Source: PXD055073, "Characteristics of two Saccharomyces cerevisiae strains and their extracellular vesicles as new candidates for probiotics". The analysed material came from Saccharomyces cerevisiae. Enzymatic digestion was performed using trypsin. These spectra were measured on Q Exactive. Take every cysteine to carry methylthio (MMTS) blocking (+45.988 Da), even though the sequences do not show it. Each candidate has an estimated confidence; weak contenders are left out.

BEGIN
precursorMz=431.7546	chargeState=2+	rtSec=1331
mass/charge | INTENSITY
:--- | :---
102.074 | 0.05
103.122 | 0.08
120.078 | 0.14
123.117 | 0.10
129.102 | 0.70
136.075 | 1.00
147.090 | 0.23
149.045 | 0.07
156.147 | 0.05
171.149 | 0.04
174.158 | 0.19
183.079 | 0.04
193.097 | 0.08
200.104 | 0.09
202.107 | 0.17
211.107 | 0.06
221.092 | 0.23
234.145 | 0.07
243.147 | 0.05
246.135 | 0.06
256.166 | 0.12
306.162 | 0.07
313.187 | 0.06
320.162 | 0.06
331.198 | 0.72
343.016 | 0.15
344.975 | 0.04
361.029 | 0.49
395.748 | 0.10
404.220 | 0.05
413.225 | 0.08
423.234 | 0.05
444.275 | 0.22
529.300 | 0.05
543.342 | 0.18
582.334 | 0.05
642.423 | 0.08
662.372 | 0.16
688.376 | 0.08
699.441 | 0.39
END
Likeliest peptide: GYVVLPKS - confident
Modified residues: none; Molecular formula: C41H67N9O11; Calculated monoisotopic mass: 861.4960 Da; Precursor mass error: -1.6 ppm; Explained intensity: 41%; Backbone bonds with an ion: 5 of 7; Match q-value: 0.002; Species: Saccharomyces cerevisiae; Measured neutral mass: 861.495 Da; Termini: one end was not made by the enzyme
Fragment ions: y2 234.145 | y3 331.198 | y4 444.275 | y5 543.342 | y6 642.423 | b2 221.092 | b3 320.162 | y3-18 313.187 | a2 193.097 | precursor-17(2+) 423.234 | imm(Y) 136.075